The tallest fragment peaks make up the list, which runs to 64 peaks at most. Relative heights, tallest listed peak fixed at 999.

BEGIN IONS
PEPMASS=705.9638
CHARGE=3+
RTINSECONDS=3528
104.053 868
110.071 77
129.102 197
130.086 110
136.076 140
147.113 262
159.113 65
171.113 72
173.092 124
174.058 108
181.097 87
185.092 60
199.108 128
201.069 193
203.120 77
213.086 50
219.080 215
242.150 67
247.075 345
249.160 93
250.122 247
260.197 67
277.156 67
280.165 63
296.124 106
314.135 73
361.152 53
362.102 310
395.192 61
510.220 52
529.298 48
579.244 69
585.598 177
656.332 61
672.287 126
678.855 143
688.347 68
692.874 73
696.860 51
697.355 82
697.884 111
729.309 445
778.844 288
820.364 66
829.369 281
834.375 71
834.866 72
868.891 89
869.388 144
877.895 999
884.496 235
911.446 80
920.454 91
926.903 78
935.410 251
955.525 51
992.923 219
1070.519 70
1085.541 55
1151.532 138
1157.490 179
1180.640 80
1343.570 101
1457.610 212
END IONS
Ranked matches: {"MDDPTVNWSNERYEECK": "near certain"}
Molecular formula: C88H130N24O33S2; Calculated monoisotopic mass: 2114.8674 Da; Intensity explained: 72%; Cleavages seen: 10 of 16; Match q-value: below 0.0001; Taxon: Mus musculus; Order not shown by the fragments: S9-E15
Fragment assignments:
y1+ 147.113
y2+ 250.122
y9+ 1157.490
y9++ 579.244
y10+ 1343.570
y10++ 672.287
y11+ 1457.610
y11++ 729.309
y12++ 778.844
y13++ 829.369
y14++ 877.895
y14+++ 585.598
y15++ 935.410
y16++ 992.923
b2+ 247.075
b3+ 362.102
y1-H2O+ 129.102
y1-NH3+ 130.086
y3-H2O+ 361.152
y13-H2O++ 820.364
y14-H2O++ 868.891
y14-NH3++ 869.388
y15-NH3++ 926.903
a2+ 219.080
internal-PT-CO 171.113
internal-PT-H2O 181.097
internal-DP-CO 185.092
internal-PT 199.108
internal-DP 213.086
internal-DPT-H2O 296.124
internal-DPT 314.135
imm(M) 104.053
imm(Y) 136.076

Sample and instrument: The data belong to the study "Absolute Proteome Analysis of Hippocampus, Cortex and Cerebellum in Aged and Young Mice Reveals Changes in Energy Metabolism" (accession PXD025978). The sample derives from Mus musculus. The digestion used trypsin. Setup: Q Exactive HF, HCD.